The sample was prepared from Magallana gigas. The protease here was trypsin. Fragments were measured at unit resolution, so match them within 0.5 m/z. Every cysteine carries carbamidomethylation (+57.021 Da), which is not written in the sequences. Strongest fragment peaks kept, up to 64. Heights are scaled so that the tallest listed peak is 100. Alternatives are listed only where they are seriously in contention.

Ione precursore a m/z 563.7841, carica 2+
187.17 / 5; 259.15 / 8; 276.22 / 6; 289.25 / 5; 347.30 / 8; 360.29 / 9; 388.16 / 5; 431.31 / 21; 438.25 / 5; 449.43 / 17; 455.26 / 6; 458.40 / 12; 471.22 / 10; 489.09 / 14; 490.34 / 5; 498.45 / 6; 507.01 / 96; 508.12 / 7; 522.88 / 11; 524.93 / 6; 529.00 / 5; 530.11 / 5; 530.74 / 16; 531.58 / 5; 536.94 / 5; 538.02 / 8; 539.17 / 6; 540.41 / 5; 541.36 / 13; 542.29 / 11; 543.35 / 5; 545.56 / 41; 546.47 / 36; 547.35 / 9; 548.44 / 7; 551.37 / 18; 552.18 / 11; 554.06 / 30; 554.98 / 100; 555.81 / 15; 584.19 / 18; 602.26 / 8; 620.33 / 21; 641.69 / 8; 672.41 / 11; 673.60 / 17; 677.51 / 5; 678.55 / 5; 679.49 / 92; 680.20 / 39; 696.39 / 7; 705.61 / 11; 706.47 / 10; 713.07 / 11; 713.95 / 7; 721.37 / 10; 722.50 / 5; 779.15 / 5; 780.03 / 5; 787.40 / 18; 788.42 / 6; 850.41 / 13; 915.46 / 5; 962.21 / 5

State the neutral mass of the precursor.
It is 1125.554 Da, since (m/z − 1.00728) × 2 gives that value.

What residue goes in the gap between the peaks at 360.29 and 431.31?
The separation is 71.02, consistent with alanine (A) at residue mass 71.04.

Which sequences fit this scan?
NPQDLQAANR
How sure: 0.99
Alternative assignments: none

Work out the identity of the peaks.
y_2 (289.25); y_3 (360.29); y_4 (431.31); b_4-NH3 (438.25); b_4 (455.26); y_8^2+ (458.40); y_9^2+ (507.01); b_5-NH3 (551.37); parent-H2O^2+ (554.98); y_6 (672.41); b_6 (696.39); y_7 (787.40); y_7 13C (788.42); y_8 (915.46)

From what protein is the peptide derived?
ADP-ribosylation factor-binding protein GGA3 (CGI_10019309, K1R3V5), residues 184 to 193 (other genes whose proteins hold it: 1).

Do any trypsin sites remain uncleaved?
There are none.

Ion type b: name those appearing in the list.
b4 and b6.

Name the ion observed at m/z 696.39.
m/z 696.39 is b_6: the first 6 residues (NPQDLQ), charge 1+.